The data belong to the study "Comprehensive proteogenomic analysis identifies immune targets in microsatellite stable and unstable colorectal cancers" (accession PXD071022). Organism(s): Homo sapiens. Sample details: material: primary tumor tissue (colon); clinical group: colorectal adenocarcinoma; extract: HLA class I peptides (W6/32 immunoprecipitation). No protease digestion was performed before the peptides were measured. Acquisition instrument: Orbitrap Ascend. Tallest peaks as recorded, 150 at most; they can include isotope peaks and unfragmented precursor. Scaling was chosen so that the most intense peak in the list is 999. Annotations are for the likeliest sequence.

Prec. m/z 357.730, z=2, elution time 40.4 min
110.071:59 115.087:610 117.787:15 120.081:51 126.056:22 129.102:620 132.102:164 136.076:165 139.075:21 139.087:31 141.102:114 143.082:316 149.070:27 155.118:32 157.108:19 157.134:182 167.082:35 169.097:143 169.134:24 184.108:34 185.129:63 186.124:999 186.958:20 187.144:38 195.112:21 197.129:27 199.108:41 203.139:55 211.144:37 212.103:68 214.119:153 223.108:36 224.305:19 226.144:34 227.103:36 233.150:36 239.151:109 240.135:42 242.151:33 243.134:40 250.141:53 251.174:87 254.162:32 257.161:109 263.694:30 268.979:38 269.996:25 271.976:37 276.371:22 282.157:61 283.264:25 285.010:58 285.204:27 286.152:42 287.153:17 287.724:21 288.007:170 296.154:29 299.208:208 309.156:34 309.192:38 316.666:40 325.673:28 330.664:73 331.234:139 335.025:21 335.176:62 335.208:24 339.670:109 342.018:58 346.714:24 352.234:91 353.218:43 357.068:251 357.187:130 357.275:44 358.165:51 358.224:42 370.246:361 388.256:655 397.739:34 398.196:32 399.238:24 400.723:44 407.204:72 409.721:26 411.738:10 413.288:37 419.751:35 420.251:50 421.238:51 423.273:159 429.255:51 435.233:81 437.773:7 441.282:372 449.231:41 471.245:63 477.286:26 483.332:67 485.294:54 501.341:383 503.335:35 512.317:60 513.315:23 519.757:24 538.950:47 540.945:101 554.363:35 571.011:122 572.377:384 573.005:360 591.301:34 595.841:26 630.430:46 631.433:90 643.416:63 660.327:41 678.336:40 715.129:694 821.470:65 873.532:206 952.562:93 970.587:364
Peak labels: y1 +L = 132.102, y2 +A = 203.139, y3 +K = 331.234, y4 +G = 388.256, y5 +L = 501.341, y5++ = 251.174, y6 +A = 572.377, y7 +A = 643.416, b2 +AA = 143.082, b3 +A = 214.119, b6 +LGK = 512.317, y2-H2O = 185.129, y4-H2O = 370.246, b4-H2O = 309.192, a2 = 115.087, a3 = 186.124, internal ALG = 242.151, internal GKA = 257.161, internal LGK = 299.208
Suggested sequence: AAALGKAL (firm)
PTMs: none; Molecular formula: C32H59N9O9; Bonds covered: 7 of 7; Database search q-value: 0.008; Protein match: Spondin-2 (SPON2, Q9BUD6); Residues: 7-14; Organism: Homo sapiens